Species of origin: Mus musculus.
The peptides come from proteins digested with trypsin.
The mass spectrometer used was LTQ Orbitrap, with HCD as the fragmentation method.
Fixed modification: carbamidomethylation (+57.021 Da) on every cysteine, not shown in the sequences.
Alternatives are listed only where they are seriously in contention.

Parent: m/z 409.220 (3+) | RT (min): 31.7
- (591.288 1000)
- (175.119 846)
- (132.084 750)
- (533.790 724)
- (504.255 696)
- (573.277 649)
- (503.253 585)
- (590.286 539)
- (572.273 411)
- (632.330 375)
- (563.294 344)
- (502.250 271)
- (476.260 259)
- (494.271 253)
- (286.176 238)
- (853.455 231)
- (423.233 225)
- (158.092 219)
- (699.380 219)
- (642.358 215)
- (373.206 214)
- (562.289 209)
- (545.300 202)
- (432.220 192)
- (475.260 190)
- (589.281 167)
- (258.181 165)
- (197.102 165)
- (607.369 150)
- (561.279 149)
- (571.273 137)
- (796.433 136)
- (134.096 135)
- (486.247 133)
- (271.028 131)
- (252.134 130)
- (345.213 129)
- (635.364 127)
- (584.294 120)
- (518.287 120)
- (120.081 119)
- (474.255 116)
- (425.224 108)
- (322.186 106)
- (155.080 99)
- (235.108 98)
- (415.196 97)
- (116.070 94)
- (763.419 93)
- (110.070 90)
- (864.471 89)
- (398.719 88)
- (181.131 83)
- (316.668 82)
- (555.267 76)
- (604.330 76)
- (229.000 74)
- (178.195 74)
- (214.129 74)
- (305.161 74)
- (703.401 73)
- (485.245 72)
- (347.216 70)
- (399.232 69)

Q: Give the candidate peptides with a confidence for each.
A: [Dimethyl]-MGRGPGPLQER - 90%

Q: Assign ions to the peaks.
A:
- a1, 132.08
- y1-NH3, 158.09
- y1, 175.12
- internal PGP, 252.13
- b3, 373.21
- y7 2+, 398.72
- y3-NH3, 415.20
- y3, 432.22
- y10 2+, 533.79
- y4, 545.30
- b6, 584.29
- y5, 642.36
- y6, 699.38
- y7, 796.43
- y8, 853.46

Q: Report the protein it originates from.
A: Matrin-3 (Matr3, Q8K310), residues 253 to 263 (other genes whose proteins hold it: 1).

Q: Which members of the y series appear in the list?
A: y1, y3, y4, y5, y6, y7, y8 and y10.

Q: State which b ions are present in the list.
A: b3 and b6.

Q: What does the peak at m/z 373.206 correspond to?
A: The signal at m/z 373.206 corresponds to b3, namely the first 3 residues (MGR), charge 1+.